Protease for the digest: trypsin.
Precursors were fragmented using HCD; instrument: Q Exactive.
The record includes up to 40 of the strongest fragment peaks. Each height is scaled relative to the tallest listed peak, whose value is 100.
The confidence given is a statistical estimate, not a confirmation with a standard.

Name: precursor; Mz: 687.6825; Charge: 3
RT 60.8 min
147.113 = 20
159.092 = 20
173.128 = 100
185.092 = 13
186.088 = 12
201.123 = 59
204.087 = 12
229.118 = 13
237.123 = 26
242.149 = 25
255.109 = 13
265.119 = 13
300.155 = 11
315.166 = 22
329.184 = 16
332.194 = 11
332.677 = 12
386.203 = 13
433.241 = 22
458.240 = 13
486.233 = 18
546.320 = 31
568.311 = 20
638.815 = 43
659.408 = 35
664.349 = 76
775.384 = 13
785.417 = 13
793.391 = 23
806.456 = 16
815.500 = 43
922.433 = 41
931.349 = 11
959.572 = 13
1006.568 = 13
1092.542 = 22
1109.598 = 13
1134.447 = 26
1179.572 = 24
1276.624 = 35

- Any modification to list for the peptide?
  Yes, the peptide carries carbamidomethylation on C16.

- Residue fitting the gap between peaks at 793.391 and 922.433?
  Spacing 129.042 -> glutamate (E), residue mass 129.043.

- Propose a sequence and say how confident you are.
  SLNASIQAPSGLEEPC(+57.02)FLK
Posterior probability: 99%

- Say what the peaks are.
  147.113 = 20 y1
159.092 = 20 ?
173.128 = 100 a2
185.092 = 13 internal PS
186.088 = 12 internal NA
201.123 = 59 b2
204.087 = 12 ?
229.118 = 13 ?
237.123 = 26 ?
242.149 = 25 internal IQ
255.109 = 13 ?
265.119 = 13 ?
300.155 = 11 internal GLE
315.166 = 22 b3
329.184 = 16 internal SIQ
332.194 = 11 ?
332.677 = 12 y5++
386.203 = 13 b4
433.241 = 22 ?
458.240 = 13 ?
486.233 = 18 ?
546.320 = 31 ?
568.311 = 20 b6-H2O
638.815 = 43 y11++
659.408 = 35 ?
664.349 = 76 y5
775.384 = 13 y6-H2O
785.417 = 13 b8
793.391 = 23 y6
806.456 = 16 ?
815.500 = 43 ?
922.433 = 41 y7
931.349 = 11 ?
959.572 = 13 ?
1006.568 = 13 ?
1092.542 = 22 y9
1109.598 = 13 ?
1134.447 = 26 ?
1179.572 = 24 y10
1276.624 = 35 y11

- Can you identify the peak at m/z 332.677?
  The identity of the m/z 332.677 peak is y5++: the last 5 residues (PCFLK), charge 2+.

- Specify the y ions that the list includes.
  y1, y5, y6, y7, y9, y10 and y11.